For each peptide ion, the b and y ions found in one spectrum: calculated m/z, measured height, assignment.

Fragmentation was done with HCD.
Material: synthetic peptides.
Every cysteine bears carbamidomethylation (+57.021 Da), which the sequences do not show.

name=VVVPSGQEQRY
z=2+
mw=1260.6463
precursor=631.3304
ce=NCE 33
* 182.081 -> 4 y1
* 199.144 -> 52 b2
* 298.213 -> 3 b3
* 338.182 -> 2 y2
* 362.175 -> 2 y5++
* 466.241 -> 7 y3
* 482.728 -> 46 y8++
* 532.262 -> 8 y9++
* 595.283 -> 4 y4
* 723.342 -> 3 y5
* 780.363 -> 15 y6
* 867.396 -> 28 y7
* 964.448 -> 100 y8
* 1063.517 -> 13 y9
* 1162.585 -> 2 y10
//

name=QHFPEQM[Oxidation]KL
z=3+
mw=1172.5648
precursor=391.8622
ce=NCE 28
* 132.102 -> 14 y1
* 260.197 -> 20 y2
* 266.125 -> 37 b2
* 320.148 -> 7 b5++
* 381.197 -> 4 y6++
* 407.232 -> 32 y3
* 413.193 -> 100 b3
* 510.246 -> 1 b4
* 535.291 -> 9 y4
* 639.289 -> 5 b5
* 664.333 -> 7 y5
* 761.386 -> 9 y6
* 908.455 -> 3 y7
//

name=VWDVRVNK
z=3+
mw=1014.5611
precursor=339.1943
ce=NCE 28
* 147.113 -> 46 y1
* 261.156 -> 10 y2
* 286.155 -> 7 b2
* 308.200 -> 73 y5++
* 360.224 -> 5 y3
* 365.714 -> 55 y6++
* 458.754 -> 67 y7++
* 516.325 -> 15 y4
* 615.394 -> 69 y5
* 656.352 -> 3 b5
* 730.421 -> 100 y6
//

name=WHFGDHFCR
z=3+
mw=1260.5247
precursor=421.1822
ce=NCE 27
* 175.119 -> 9 y1
* 310.142 -> 32 y4++
* 324.146 -> 31 b2
* 335.150 -> 25 y2
* 367.656 -> 7 y5++
* 390.664 -> 4 b6++
* 396.166 -> 24 y6++
* 469.701 -> 100 y7++
* 471.214 -> 4 b3
* 482.218 -> 64 y3
* 538.230 -> 73 y8++
* 619.277 -> 15 y4
* 643.262 -> 2 b5
* 734.304 -> 4 y5
* 791.325 -> 24 y6
* 938.394 -> 9 y7
//

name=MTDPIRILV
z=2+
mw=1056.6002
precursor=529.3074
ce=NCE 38
* 118.086 -> 4 y1
* 231.170 -> 2 y2
* 233.095 -> 7 b2
* 348.122 -> 2 b3
* 355.750 -> 7 y6++
* 500.355 -> 5 y4
* 613.440 -> 6 y5
* 710.492 -> 100 y6
* 714.360 -> 7 b6
* 825.519 -> 19 y7
* 827.444 -> 3 b7
* 926.567 -> 12 y8
//

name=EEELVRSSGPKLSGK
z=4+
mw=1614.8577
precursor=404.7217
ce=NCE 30
* 147.113 -> 16 y1
* 202.629 -> 1 y4++
* 204.134 -> 10 y2
* 259.092 -> 3 b2
* 291.166 -> 22 y3
* 315.203 -> 11 y6++
* 339.533 -> 30 y10+++
* 343.713 -> 7 y7++
* 372.556 -> 78 y11+++
* 387.229 -> 5 y8++
* 404.250 -> 42 y4
* 410.251 -> 100 y12+++
* 430.745 -> 6 y9++
* 453.265 -> 59 y13+++
* 496.279 -> 6 y14+++
* 508.796 -> 6 y10++
* 532.345 -> 8 y5
* 558.330 -> 18 y11++
* 614.872 -> 10 y12++
* 629.398 -> 3 y6
* 679.394 -> 1 y13++
* 686.420 -> 2 y7
//

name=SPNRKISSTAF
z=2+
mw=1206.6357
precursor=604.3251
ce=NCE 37
* 166.086 -> 100 y1
* 185.092 -> 13 b2
* 237.123 -> 49 y2
* 348.711 -> 12 b6++
* 392.227 -> 8 b7++
* 455.236 -> 28 b4
* 486.267 -> 8 b9++
* 521.786 -> 20 b10++
* 560.809 -> 7 y10++
* 583.331 -> 42 b5
* 696.415 -> 49 b6
* 783.447 -> 25 b7
* 870.479 -> 8 b8
* 971.527 -> 14 b9
* 1023.558 -> 8 y9
* 1042.564 -> 11 b10
//

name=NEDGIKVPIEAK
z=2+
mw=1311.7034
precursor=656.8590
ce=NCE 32
* 147.113 -> 28 y1
* 218.150 -> 64 y2
* 244.093 -> 35 b2
* 347.193 -> 17 y3
* 359.120 -> 12 b3
* 392.750 -> 4 y7++
* 416.141 -> 34 b4
* 460.277 -> 5 y4
* 477.803 -> 15 y9++
* 529.225 -> 17 b5
* 535.316 -> 25 y10++
* 548.288 -> 2 b10++
* 557.329 -> 100 y5
* 599.838 -> 11 y11++
* 656.398 -> 39 y6
* 756.389 -> 40 b7
* 784.493 -> 43 y7
* 853.441 -> 3 b8
* 897.577 -> 5 y8
* 954.598 -> 17 y9
* 966.525 -> 8 b9
* 1069.625 -> 20 y10
* 1095.568 -> 12 b10
* 1166.605 -> 4 b11
//

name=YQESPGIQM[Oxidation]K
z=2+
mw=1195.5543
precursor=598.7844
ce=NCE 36
* 147.113 -> 10 y1
* 292.129 -> 80 b2
* 294.148 -> 22 y2
* 345.186 -> 20 y6++
* 421.172 -> 18 b3
* 422.207 -> 15 y3
* 535.291 -> 8 y4
* 592.312 -> 15 y5
* 689.365 -> 100 y6
* 776.397 -> 30 y7
* 905.440 -> 22 y8
//

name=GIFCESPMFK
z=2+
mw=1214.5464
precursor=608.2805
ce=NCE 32
* 147.113 -> 23 y1
* 171.113 -> 32 b2
* 294.181 -> 32 y2
* 318.181 -> 14 b3
* 425.222 -> 7 y3
* 449.694 -> 29 y7++
* 478.212 -> 1 b4
* 522.274 -> 65 y4
* 609.307 -> 54 y5
* 694.286 -> 1 b6
* 738.349 -> 89 y6
* 898.380 -> 100 y7
* 1045.448 -> 72 y8
//

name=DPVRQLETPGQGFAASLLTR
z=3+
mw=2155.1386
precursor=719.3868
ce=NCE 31
* 175.119 -> 7 y1
* 213.087 -> 4 b2
* 276.167 -> 7 y2
* 298.661 -> 1 b5++
* 312.155 -> 3 b3
* 355.203 -> 4 b6++
* 389.251 -> 12 y3
* 419.725 -> 8 b7++
* 468.257 -> 5 b4
* 470.248 -> 11 b8++
* 502.335 -> 10 y4
* 518.775 -> 2 b9++
* 532.298 -> 3 y10++
* 547.285 -> 4 b10++
* 589.367 -> 39 y5
* 596.315 -> 6 b5
* 609.336 -> 58 y12++
* 611.315 -> 9 b11++
* 639.826 -> 19 b12++
* 659.859 -> 13 y13++
* 660.404 -> 66 y6
* 709.399 -> 12 b6
* 713.360 -> 7 b13++
* 731.441 -> 91 y7
* 748.878 -> 3 b14++
* 784.397 -> 2 b15++
* 838.442 -> 48 b7
* 878.509 -> 35 y8
* 923.003 -> 5 y17++
* 935.531 -> 95 y9
* 939.489 -> 100 b8
* 972.537 -> 2 y18++
* 1063.589 -> 9 y10
* 1093.564 -> 13 b10
* 1120.611 -> 22 y11
* 1217.664 -> 20 y12
* 1221.622 -> 7 b11
* 1278.644 -> 11 b12
* 1318.711 -> 2 y13
//